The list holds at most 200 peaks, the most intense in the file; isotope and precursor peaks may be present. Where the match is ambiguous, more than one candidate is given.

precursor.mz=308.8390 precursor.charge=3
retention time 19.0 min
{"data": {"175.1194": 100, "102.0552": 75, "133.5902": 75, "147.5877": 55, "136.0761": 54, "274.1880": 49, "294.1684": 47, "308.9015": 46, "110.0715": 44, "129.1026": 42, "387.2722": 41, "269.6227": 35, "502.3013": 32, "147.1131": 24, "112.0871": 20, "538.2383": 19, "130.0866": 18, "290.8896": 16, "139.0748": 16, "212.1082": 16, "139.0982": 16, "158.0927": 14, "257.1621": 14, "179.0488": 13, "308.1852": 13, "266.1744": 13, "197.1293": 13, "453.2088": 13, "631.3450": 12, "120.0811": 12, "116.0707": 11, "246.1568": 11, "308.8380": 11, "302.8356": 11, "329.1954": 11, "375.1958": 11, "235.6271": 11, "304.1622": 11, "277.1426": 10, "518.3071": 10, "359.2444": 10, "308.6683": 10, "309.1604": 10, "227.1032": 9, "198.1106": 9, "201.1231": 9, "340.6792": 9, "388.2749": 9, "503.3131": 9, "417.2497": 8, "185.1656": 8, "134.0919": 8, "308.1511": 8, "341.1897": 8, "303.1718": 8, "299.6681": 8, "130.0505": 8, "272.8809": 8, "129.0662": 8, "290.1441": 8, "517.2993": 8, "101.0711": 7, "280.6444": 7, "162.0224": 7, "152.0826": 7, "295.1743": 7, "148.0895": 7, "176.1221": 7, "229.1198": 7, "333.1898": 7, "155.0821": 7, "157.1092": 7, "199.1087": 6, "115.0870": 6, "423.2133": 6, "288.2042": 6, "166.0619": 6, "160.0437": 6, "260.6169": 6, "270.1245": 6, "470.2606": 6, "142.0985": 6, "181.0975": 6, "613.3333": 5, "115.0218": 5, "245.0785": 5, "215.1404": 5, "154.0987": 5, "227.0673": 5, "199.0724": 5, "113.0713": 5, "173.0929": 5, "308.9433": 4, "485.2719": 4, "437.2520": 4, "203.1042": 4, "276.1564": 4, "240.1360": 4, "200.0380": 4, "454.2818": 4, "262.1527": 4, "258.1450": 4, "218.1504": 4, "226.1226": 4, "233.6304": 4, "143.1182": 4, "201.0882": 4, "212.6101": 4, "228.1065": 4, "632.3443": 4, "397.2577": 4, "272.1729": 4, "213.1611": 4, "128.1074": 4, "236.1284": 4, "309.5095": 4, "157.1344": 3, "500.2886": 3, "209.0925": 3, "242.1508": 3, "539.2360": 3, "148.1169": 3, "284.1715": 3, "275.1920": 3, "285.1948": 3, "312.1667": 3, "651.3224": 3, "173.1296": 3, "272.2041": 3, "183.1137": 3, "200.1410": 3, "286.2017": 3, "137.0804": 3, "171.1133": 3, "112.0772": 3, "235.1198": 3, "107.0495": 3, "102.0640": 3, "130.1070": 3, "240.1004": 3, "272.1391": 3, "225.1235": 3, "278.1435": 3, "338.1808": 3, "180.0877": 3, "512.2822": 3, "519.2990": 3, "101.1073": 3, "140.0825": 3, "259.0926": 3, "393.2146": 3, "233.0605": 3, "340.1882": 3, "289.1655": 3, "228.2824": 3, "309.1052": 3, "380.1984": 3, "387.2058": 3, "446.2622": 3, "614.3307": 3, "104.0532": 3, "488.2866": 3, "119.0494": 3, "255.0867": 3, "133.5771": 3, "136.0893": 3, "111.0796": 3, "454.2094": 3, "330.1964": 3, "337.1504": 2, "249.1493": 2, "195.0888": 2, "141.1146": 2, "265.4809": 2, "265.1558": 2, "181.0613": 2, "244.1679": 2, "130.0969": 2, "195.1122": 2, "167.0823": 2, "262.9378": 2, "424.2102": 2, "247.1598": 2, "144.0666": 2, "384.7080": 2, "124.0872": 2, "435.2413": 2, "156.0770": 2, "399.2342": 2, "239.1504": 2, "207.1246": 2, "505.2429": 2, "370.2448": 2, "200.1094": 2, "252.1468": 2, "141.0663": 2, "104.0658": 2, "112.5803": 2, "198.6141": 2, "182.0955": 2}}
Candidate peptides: {"RHEDLVR": "secure, 99%"}
PTMs: none | Theoretical neutral mass: 923.4937 Da | Bond coverage: 6 of 6 | Stretches of unproven order: none
Identified fragments: 102.0552 (E immonium), 110.0715 (H immonium), 112.0871 (R-NH3 immonium), 139.0748 (b2-NH3^2), 147.5877 (b2^2), 148.0895 (b2^2 M+1), 157.1092 (y1-H2O), 158.0927 (y1-NH3), 175.1194 (y1), 176.1221 (y1 M+1), 185.1656 (internal-LV-CO), 201.1231 (internal-DL-CO), 203.1042 (b3-H2O^2), 212.1082 (b3^2), 212.6101 (b3^2 M+1), 213.1611 (internal-LV), 227.0673 (internal-ED-H2O), 229.1198 (internal-DL), 245.0785 (internal-ED), 257.1621 (y2-NH3), 260.6169 (b4-H2O^2), 266.1744 (a2), 269.6227 (b4^2), 270.1245 (b4^2 M+1), 274.1880 (y2), 275.1920 (y2 M+1), 276.1564 (b2-H2O), 277.1426 (b2-NH3), 278.1435 (b2-NH3 M+1), 294.1684 (b2), 295.1743 (b2 M+1), 302.8356 (precursor-H2O^3), 303.1718 (precursor-H2O^3 M+1), 308.8380 (precursor^3), 370.2448 (y3-NH3), 384.7080 (y6^2), 387.2722 (y3), 388.2749 (y3 M+1), 423.2133 (b3), 485.2719 (y4-NH3), 502.3013 (y4), 538.2383 (b4), 613.3333 (y5-H2O), 614.3307 (y5-H2O M+1), 631.3450 (y5), 632.3443 (y5 M+1), 651.3224 (b5)

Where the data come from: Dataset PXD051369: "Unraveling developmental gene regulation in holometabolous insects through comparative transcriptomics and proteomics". Source species: Bombyx mori. Recorded for this sample: material: whole animal; time: pupa, day 3 post-pupation; stage: pupa. Peptides were generated by digestion with trypsin. Note that the data were acquired on Orbitrap Exploris 480 with HCD fragmentation.